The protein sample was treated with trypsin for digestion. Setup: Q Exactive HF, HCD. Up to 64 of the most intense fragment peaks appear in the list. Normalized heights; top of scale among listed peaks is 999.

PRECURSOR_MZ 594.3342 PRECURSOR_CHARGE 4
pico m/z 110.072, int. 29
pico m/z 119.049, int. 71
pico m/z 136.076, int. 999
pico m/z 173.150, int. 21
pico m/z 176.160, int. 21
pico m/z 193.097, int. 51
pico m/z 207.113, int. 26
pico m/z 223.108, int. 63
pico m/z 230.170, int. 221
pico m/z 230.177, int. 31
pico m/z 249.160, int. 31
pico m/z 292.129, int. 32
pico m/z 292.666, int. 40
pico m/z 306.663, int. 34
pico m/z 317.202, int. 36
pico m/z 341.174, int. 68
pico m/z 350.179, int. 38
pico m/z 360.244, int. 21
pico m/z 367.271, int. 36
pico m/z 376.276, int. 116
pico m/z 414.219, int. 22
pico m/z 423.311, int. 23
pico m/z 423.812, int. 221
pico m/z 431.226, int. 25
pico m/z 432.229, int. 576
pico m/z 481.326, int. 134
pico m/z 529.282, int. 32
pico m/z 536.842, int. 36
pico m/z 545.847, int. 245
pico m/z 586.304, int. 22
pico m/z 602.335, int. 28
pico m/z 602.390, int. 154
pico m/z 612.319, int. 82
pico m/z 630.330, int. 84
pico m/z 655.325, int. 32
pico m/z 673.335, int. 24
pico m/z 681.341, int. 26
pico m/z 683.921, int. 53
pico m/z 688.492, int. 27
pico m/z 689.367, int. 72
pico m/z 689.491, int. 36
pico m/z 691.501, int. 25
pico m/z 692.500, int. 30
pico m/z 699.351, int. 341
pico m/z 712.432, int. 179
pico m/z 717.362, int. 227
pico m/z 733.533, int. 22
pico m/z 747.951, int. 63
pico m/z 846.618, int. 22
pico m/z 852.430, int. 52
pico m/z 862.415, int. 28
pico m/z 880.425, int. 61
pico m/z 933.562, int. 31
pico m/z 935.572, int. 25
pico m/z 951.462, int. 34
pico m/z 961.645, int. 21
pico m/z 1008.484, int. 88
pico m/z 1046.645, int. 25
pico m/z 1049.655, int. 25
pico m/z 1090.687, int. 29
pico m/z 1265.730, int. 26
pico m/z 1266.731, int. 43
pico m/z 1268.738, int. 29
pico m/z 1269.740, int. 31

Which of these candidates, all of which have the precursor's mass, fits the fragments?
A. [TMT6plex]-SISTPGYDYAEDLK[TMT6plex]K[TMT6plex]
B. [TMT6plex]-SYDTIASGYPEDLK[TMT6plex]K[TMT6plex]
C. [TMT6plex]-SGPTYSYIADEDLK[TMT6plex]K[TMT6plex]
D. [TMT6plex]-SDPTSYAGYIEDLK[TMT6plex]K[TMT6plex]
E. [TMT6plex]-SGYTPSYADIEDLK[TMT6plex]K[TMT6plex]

[TMT6plex]-SDPTSYAGYIEDLK[TMT6plex]K[TMT6plex] (D).

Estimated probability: 99%
Fragment annotation:
- 136.08: imm Y
- 230.17: tag ion
- 292.13: int YAG
- 317.20: b1
- 367.27: y2++
- 376.28: y1
- 414.22: b2-H2O
- 423.81: y3++
- 432.23: b2
- 481.33: y4++
- 529.28: b3
- 536.84: y5-H2O++
- 545.85: y5++
- 602.34: a4
- 602.39: y6++
- 612.32: b4-H2O
- 630.33: b4
- 683.92: y7++
- 689.37: a5
- 699.35: b5-H2O
- 712.43: y8++
- 717.36: b5
- 733.53: y2
- 747.95: y9++
- 846.62: y3
- 852.43: a6
- 862.42: b6-H2O
- 880.43: b6
- 951.46: b7
- 961.65: y4
- 1008.48: b8
- 1090.69: y5